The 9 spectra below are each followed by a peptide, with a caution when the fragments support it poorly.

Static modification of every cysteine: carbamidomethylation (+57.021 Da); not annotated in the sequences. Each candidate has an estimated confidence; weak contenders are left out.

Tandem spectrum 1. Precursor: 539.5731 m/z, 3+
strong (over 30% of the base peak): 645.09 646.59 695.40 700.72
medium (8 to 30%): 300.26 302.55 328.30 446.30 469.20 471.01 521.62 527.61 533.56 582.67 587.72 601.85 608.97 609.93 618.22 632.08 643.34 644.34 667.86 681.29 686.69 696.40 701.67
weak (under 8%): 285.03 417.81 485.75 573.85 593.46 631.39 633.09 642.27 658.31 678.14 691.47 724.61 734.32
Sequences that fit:
1. GGLGASVHS(+79.97)ATEHDAK [40%]
2. GGLGASVHSAT(+79.97)EHDAK [40%]
3. GGLGAS(+79.97)VHSATEHDAK [15%]
Matched peaks under the best match:
b4: 285.03
y5++: 300.26
y10++: 587.72
y11++: 631.39
y13-H3PO4++: 646.59
b14-H2O++: 691.47
y13++: 695.40
b14++: 700.72

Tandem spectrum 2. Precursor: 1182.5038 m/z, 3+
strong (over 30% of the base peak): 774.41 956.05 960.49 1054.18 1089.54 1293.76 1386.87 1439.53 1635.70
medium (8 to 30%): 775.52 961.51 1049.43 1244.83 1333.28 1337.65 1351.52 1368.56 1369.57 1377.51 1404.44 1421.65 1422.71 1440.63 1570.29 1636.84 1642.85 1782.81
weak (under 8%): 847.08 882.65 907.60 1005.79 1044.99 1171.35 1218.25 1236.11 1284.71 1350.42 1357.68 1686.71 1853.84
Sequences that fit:
1. LGGSQLM(+15.99)EDGNSYAPVFAS(+79.97)SDSFEWPTWQSR [40%]
2. LGGSQLM(+15.99)EDGNSYAPVFASS(+79.97)DSFEWPTWQSR [35%]
3. LGGSQLM(+15.99)EDGNSYAPVFASSDS(+79.97)FEWPTWQSR [10%]
Matched peaks under the best match:
y6: 774.41
y6 isotope: 775.52
y13++: 847.08
y15++: 956.05
y7: 960.49
y7 isotope: 961.51
y17-H2O++: 1044.99
y17++: 1054.18
y8: 1089.54
y19++: 1171.35
b24-H3PO4++: 1244.83
b24-H2O++: 1284.71
b24++: 1293.76
b25-H3PO4++: 1337.65
b13-H2O: 1350.42
b13-NH3: 1351.52
y23++: 1357.68
b13: 1368.56
b13 isotope: 1369.57
b25-H2O++: 1377.51
b25++: 1386.87
y11-NH3 or b14-H2O: 1421.65
b14: 1439.53
b14 isotope: 1440.63
b16: 1635.70
b16 isotope: 1636.84
b29++: 1642.85
b17: 1782.81
b18: 1853.84

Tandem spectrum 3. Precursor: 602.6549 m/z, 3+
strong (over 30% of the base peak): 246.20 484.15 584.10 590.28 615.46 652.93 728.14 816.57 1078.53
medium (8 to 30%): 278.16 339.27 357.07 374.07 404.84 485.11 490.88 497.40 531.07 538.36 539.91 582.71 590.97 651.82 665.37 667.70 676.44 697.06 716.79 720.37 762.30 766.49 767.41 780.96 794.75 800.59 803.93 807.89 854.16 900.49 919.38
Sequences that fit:
1. SLSS(+79.97)PLLQTALLQQAR [55%]
2. S(+79.97)LSSPLLQTALLQQAR [25%]
3. SLS(+79.97)SPLLQTALLQQAR [15%]
Matched peaks under the best match:
y2: 246.20
b4-H3PO4 or y3-NH3: 357.07
y3: 374.07
b8-H3PO4++: 404.84
y4-H2O: 484.15
b10-H3PO4++: 490.88
b10++: 539.91
y5: 615.46
b12++: 652.93
b6: 665.37
y12++: 676.44
b13++: 716.79
y6: 728.14
b14++: 780.96
b15++: 816.57
y8: 900.49
b10: 1078.53

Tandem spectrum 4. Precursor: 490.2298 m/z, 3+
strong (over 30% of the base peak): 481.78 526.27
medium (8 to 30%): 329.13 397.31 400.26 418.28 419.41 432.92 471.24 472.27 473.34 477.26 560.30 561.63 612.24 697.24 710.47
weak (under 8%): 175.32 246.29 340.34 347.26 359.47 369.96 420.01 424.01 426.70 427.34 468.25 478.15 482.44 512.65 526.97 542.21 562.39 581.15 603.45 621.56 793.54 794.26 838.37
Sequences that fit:
1. SSLSGS(+79.97)PAAAAAATAR [55%]
2. SSLS(+79.97)GSPAAAAAATAR [15%]
3. SS(+79.97)LSGSPAAAAAATAR [10%]
4. S(+79.97)SLSGSPAAAAAATAR [10%]
Matched peaks under the best match:
y2: 246.29
y3-H2O: 329.13
y3: 347.26
y4-H2O: 400.26
y4: 418.28
y5-H2O: 471.24
b12-H3PO4++: 477.26
b11-H2O++: 481.78
b12++: 526.27
y6: 560.30
b13++: 561.63
b6-H2O: 581.15
b14-H2O++: 603.45
b14++: 612.24
b9: 838.37

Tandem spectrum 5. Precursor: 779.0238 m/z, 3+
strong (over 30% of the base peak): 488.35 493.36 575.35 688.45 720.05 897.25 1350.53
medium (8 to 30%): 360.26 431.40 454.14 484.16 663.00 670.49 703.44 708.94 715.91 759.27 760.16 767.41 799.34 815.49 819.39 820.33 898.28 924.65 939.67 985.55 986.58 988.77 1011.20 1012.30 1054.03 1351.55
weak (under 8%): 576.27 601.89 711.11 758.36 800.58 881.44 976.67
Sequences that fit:
1. GDPDS(+79.97)PTFNPLEPSILSGAGQR [85%]
2. another sequence or form [15%]
Matched peaks:
y3: 360.26
y4: 431.40
b5-H3PO4: 454.14
y5: 488.35
y10++: 493.36
y6: 575.35
y6 isotope: 576.27
y13++: 663.00
y7-H2O: 670.49
y7: 688.45
y14-H2O++: 711.11
y14++: 720.05
b8-H3PO4: 799.34
b15-H2O++: 815.49
b8: 897.25
b8 isotope: 898.28
b17++: 924.65
b19-H3PO4++: 939.67
y10: 985.55
y10 isotope: 986.58
b19++: 988.77
b9: 1011.20
b9 isotope: 1012.30
b12: 1350.53
b12 isotope: 1351.55

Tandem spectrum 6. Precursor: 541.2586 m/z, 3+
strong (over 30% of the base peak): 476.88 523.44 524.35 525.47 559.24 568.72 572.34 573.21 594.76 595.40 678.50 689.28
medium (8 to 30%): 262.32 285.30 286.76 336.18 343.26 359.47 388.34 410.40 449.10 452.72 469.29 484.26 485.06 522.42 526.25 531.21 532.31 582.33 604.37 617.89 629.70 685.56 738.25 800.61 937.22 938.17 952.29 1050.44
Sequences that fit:
1. S(+79.97)VS(+79.97)PPPPDLIAAAVK [99%]
Matched peaks:
y6++: 286.76
b3-H3PO4: 336.18
y7++: 343.26
y4: 388.34
b8++: 469.29
b9-H3PO4++: 476.88
b4: 531.21
b11-H3PO4++: 568.72
y6: 572.34
b10++: 582.33
y12++: 594.76
b12-H3PO4++: 604.37
b11++: 617.89
y13-H3PO4++: 629.70
y13++: 678.50
y7: 685.56
b13++ or b14-H3PO4++: 689.28
b14++: 738.25
y8: 800.61
b8: 937.22
b8 isotope: 938.17
b9: 1050.44

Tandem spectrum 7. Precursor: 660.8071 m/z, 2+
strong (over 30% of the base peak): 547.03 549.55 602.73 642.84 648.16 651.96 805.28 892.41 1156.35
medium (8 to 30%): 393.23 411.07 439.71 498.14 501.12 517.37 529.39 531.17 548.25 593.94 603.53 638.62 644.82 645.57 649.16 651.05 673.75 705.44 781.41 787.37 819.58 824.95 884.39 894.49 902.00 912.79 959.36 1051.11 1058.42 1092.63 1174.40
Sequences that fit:
1. EVSISGTY(+79.97)SAVK [50%]
2. EVSISGTYS(+79.97)AVK [30%]
3. EVSISGT(+79.97)YSAVK [10%]
Matched peaks under the best match:
b4-H2O: 411.07
b5-H2O: 498.14
y10++: 547.03
precursor-H2O++: 651.96
y7-H2O: 787.37
y7: 805.28
y8: 892.41
y10: 1092.63
b11: 1174.40

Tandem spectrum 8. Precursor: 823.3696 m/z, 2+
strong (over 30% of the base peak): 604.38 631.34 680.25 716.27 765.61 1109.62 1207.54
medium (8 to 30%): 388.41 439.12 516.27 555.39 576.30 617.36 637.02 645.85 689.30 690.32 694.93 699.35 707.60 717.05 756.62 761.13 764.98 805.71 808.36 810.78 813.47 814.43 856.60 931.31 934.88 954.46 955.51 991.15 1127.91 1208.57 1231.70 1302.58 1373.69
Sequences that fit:
1. GLST(+79.97)PGVS(+79.97)GITGAAAAR [80%]
2. GLST(+79.97)PGVSGIT(+79.97)GAAAAR [10%]
3. GLS(+79.97)TPGVS(+79.97)GITGAAAAR [5%]
Matched peaks under the best match:
y4: 388.41
b4: 439.12
y6: 516.27
y13++: 604.38
y7: 617.36
y14-H3PO4++: 645.85
y15-H3PO4++: 689.30
y14++: 694.93
precursor-H2O++: 814.43
y10-H3PO4: 856.60
b10-H3PO4: 931.31
y10: 954.46
y13-H3PO4: 1109.62
y13: 1207.54
y13 isotope: 1208.57
b14-H3PO4: 1231.70
b15-H3PO4: 1302.58
b16-H3PO4: 1373.69

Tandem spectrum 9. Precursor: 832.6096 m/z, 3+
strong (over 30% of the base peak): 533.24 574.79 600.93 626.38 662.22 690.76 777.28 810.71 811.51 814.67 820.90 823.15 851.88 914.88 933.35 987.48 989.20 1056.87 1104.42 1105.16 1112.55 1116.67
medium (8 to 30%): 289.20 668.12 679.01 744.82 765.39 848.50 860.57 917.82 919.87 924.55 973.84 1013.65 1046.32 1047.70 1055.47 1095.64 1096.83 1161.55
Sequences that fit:
1. GGLS(+79.97)GSEDGM(+15.99)EEDDEDDEDEGGR [60%]
2. GGLSGS(+79.97)EDGM(+15.99)EEDDEDDEDEGGR [30%]
Matched peaks under the best match:
y3: 289.20
y5: 533.24
y11++: 626.38
y6: 662.22
b7: 668.12
y12++: 690.76
b8-H2O: 765.39
y7: 777.28
b16-H3PO4++: 811.51
y15-H2O++: 848.50
b16++: 860.57
y16++: 914.88
b17++: 917.82
b18-H3PO4++: 933.35
b10: 987.48
b20-H3PO4++: 1055.47
b20-H2O++: 1095.64
b20++: 1104.42
b22-H3PO4++: 1112.55
b22++: 1161.55

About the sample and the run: Phosphopeptide-enriched digests of Chlamydomonas cells analysed by LC-MS/MS on an LTQ Orbitrap. Proteolysis: trypsin. Analysis was carried out on LTQ Orbitrap. Fragment masses are of low resolution, good to about 0.5 m/z.